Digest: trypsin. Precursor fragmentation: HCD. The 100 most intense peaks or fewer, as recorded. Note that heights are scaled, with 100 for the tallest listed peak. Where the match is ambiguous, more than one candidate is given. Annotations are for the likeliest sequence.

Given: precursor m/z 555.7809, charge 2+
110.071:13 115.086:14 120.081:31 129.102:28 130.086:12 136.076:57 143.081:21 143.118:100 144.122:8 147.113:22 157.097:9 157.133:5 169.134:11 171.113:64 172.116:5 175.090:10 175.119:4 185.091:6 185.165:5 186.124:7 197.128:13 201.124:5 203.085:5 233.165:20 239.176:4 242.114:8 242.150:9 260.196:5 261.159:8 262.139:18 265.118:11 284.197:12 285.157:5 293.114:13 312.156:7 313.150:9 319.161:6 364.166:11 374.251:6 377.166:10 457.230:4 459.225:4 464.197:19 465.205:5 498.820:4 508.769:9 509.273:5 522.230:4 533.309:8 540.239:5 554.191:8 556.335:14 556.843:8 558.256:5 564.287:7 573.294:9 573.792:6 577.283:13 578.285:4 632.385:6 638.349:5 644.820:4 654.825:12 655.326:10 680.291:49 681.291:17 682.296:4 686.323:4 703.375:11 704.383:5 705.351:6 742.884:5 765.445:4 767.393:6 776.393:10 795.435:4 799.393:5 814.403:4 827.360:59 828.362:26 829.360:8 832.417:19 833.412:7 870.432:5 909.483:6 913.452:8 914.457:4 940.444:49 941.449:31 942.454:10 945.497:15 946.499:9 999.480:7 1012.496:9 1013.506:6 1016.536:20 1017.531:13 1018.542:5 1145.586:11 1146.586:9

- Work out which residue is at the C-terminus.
  Lysine (K)

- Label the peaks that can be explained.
  y1 +K at 147.113, y2 +D at 262.139, y3 +D at 377.166, y4 +S at 464.197, y5 +L at 577.283, y6 +C at 680.291, y7 +F at 827.360, y8 +L at 940.444, b2 +AV at 171.113, b3 +L at 284.197, y1-18 at 129.102, y1-17 at 130.086, a2 at 143.118, internal LS at 201.124, internal LF-28 at 233.165, internal LF at 261.159, internal LFC at 364.166, immonium F at 120.081, a2 13C at 144.122, b2 13C at 172.116, y4 13C at 465.205, y5 13C at 578.285, y6 13C at 681.291, y6 13C2 at 682.296, y7 13C at 828.362, y7 13C2 at 829.360, y8 13C at 941.449, y8 13C2 at 942.454

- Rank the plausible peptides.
  AVLFCLSDDK
Certainty: 0.90